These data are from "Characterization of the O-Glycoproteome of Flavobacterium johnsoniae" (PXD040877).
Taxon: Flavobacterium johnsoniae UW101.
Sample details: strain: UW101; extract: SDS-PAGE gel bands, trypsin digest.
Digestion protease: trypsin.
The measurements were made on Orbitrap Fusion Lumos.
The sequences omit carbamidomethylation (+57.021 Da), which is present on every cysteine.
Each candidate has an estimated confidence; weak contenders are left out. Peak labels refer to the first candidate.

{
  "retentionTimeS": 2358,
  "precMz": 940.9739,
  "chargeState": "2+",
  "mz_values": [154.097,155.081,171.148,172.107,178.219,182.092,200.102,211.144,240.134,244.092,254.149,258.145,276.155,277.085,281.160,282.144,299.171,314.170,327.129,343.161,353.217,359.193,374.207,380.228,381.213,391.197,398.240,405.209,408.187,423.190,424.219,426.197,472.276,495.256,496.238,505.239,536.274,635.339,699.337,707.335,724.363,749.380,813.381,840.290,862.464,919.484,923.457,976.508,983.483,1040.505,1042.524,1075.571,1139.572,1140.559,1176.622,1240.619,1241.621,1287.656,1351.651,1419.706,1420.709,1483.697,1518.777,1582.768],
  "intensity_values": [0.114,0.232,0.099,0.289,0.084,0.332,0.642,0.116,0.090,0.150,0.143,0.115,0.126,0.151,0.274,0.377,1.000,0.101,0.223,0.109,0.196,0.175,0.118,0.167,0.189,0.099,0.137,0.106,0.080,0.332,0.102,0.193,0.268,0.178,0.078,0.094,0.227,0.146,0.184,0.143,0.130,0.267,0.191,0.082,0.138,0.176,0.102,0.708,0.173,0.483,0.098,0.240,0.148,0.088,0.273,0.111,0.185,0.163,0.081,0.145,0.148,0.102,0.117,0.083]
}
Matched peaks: y2 +EK at 276.155, y3 +M[+15.9949] at 423.190, y4 +L at 536.274, y5 +Y at 699.337, y6 +N at 813.381, y8 +GI at 983.483, y9 +G at 1040.505, y10 +V at 1139.572, y11 +T at 1240.619, y13 +DQ at 1483.697, y14 +V at 1582.768, b2 +QA at 200.102, b3 +V at 299.171, b4 +V at 398.240, y2-H2O at 258.145, y3-CH4SO at 359.193, y4-CH4SO at 472.276, y5-CH4SO at 635.339, y6-CH4SO at 749.380, y7-CH4SO at 862.464, y8-CH4SO at 919.484, y9-CH4SO at 976.508, y10-CH4SO at 1075.571, y11-CH4SO at 1176.622, y12-NH3 at 1351.651, y13-CH4SO at 1419.706, y14-CH4SO at 1518.777, b2-H2O at 182.092, b3-H2O at 281.160, b3-NH3 at 282.144, b4-H2O at 380.228, b4-NH3 at 381.213, b5-H2O at 495.256, b5-NH3 at 496.238, b7-H2O at 724.363, a2 at 172.107, internal DQ at 244.092, internal M[+15.9949]E at 277.085, internal VVD at 314.170, internal VDQ at 343.161, internal INY at 391.197, y13-CH4SO iso1 at 1420.709
Best match: QAVVDQTVGGINYLM[+15.9949]EK
Match confidence: 99%
Elemental formula: C81H133N21O28S
Theoretical neutral mass: 1879.9350 Da
Precursor mass error: -0.9 ppm
Explained intensity: 77%
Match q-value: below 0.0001
Source protein: Dihydrolipoyl dehydrogenase (Fjoh_2133, A5FI10)
Protein positions: 89-105
Species: Flavobacterium johnsoniae
Stretches of unproven order: Q1-A2, D5-Q6, G10-I11, E16-K17